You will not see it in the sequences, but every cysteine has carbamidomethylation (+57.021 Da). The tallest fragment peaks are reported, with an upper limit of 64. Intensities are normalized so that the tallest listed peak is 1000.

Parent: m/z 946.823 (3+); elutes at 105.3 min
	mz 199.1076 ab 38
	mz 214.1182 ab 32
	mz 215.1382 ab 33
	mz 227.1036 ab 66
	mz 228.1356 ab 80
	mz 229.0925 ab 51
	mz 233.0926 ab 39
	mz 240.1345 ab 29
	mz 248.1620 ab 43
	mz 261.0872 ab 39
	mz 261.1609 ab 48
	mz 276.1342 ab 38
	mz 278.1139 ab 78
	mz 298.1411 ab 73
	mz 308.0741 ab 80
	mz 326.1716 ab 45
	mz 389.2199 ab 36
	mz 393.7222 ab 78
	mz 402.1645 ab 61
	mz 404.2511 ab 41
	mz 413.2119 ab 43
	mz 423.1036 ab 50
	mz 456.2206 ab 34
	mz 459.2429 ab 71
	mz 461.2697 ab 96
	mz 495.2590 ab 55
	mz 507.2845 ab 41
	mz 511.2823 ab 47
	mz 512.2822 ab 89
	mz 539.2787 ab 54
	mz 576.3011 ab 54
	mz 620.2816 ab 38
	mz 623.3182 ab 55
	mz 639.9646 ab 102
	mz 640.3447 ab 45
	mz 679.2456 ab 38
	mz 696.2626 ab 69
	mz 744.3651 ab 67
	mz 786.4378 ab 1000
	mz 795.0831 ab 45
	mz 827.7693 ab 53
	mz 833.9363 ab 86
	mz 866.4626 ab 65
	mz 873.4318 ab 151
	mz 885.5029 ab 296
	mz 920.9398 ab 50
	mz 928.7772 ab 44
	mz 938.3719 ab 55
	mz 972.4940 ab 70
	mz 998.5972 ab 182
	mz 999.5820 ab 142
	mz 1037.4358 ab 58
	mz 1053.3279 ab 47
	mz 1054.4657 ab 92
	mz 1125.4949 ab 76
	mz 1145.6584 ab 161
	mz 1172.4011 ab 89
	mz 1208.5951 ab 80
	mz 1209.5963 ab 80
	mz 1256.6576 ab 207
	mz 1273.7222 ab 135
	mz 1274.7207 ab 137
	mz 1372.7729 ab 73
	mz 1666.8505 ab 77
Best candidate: YNTDAMSTAVALNNVQFLVPIDGGVTK (prob. 0.99)
Share of listed intensity explained: 58%
Bond coverage: 14 of 26
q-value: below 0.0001
Explained peaks:
	mz 199.1076 ab 38 assignment ?
	mz 214.1182 ab 32 assignment internal NV
	mz 215.1382 ab 33 assignment ?
	mz 227.1036 ab 66 assignment ?
	mz 228.1356 ab 80 assignment internal LN
	mz 229.0925 ab 51 assignment internal NN
	mz 233.0926 ab 39 assignment ?
	mz 240.1345 ab 29 assignment ?
	mz 248.1620 ab 43 assignment y(2)
	mz 261.0872 ab 39 assignment b(2)-NH3
	mz 261.1609 ab 48 assignment internal FL
	mz 276.1342 ab 38 assignment internal QF
	mz 278.1139 ab 78 assignment b(2)
	mz 298.1411 ab 73 assignment ?
	mz 308.0741 ab 80 assignment ?
	mz 326.1716 ab 45 assignment internal PID
	mz 389.2199 ab 36 assignment internal QFL
	mz 393.7222 ab 78 assignment y(8)++
	mz 402.1645 ab 61 assignment internal NTDA
	mz 404.2511 ab 41 assignment y(4)
	mz 413.2119 ab 43 assignment internal ALNN
	mz 423.1036 ab 50 assignment ?
	mz 456.2206 ab 34 assignment internal NNVQ
	mz 459.2429 ab 71 assignment ?
	mz 461.2697 ab 96 assignment y(5)
	mz 495.2590 ab 55 assignment ?
	mz 507.2845 ab 41 assignment ?
	mz 511.2823 ab 47 assignment ?
	mz 512.2822 ab 89 assignment ?
	mz 539.2787 ab 54 assignment ?
	mz 576.3011 ab 54 assignment y(6)
	mz 620.2816 ab 38 assignment ?
	mz 623.3182 ab 55 assignment ?
	mz 639.9646 ab 102 assignment ?
	mz 640.3447 ab 45 assignment ?
	mz 679.2456 ab 38 assignment b(6)-NH3
	mz 696.2626 ab 69 assignment b(6)
	mz 744.3651 ab 67 assignment ?
	mz 786.4378 ab 1000 assignment y(8)
	mz 795.0831 ab 45 assignment ?
	mz 827.7693 ab 53 assignment ?
	mz 833.9363 ab 86 assignment ?
	mz 866.4626 ab 65 assignment ?
	mz 873.4318 ab 151 assignment ?
	mz 885.5029 ab 296 assignment y(9)
	mz 920.9398 ab 50 assignment ?
	mz 928.7772 ab 44 assignment ?
	mz 938.3719 ab 55 assignment b(9)-NH3
	mz 972.4940 ab 70 assignment ?
	mz 998.5972 ab 182 assignment y(10)
	mz 999.5820 ab 142 assignment ?
	mz 1037.4358 ab 58 assignment b(10)-NH3
	mz 1053.3279 ab 47 assignment ?
	mz 1054.4657 ab 92 assignment b(10)
	mz 1125.4949 ab 76 assignment b(11)
	mz 1145.6584 ab 161 assignment y(11)
	mz 1172.4011 ab 89 assignment ?
	mz 1208.5951 ab 80 assignment ?
	mz 1209.5963 ab 80 assignment ?
	mz 1256.6576 ab 207 assignment ?
	mz 1273.7222 ab 135 assignment y(12)
	mz 1274.7207 ab 137 assignment y(12) isotope
	mz 1372.7729 ab 73 assignment y(13)
	mz 1666.8505 ab 77 assignment ?
Likely interfering peptide: M[Oxidation]CDPGM[Oxidation]TAFEPEALGNLVEGLDFHR [z=3] - b(2) = 308.07 | b(3) = 423.10 | y(8) = 972.49 | b(10) = 1172.40 | y(15) = 1666.85

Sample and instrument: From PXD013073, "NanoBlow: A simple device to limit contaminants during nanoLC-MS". Sample: Mus musculus. Sample details: material: brain tryptic digest; dose: 100 ng peptide injected. Enzyme used for proteolysis: trypsin. For these measurements the instrument was Q Exactive and fragmentation was done by HCD.